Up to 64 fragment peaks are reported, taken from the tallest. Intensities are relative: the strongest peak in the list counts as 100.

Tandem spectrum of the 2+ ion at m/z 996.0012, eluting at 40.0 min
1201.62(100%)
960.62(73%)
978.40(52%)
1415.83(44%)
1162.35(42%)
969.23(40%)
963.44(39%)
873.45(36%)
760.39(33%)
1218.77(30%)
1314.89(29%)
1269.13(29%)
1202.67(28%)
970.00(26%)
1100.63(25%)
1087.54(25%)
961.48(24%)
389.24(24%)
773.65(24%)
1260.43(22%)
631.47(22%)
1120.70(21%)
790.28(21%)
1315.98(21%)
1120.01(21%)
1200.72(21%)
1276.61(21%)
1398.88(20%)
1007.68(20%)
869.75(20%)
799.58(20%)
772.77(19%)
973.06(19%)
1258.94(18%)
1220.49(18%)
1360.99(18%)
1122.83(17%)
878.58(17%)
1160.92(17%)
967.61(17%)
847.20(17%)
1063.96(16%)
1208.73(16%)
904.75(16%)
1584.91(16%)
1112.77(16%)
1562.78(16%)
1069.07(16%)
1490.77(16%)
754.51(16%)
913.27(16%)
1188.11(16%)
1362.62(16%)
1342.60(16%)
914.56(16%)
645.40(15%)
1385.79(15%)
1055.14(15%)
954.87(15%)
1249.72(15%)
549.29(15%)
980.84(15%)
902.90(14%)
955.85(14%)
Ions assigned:
389.24: y3
631.47: y5
760.39: y6
790.28: b7
873.45: y7
1087.54: y9
1100.63: b10-H2O
1201.62: y10
1202.67: y10 M+1
1342.60: b12-H2O
1415.83: y12
1562.78: y13
Proposed sequence: EEGLFTINDVLEEINQK (99%)
Chemical formula: C87H139N21O32 | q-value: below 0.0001

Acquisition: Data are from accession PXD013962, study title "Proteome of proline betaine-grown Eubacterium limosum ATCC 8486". The sample comes from Eubacterium limosum. Experimental condition: strain: ATCC 8486; material: cells; medium: defined medium with 50 mM proline betaine; treatment: growth substrate proline betaine. Enzyme: trypsin. Mass spectrometer: Orbitrap Fusion. The fragment scans are low resolution (about ±0.5 m/z).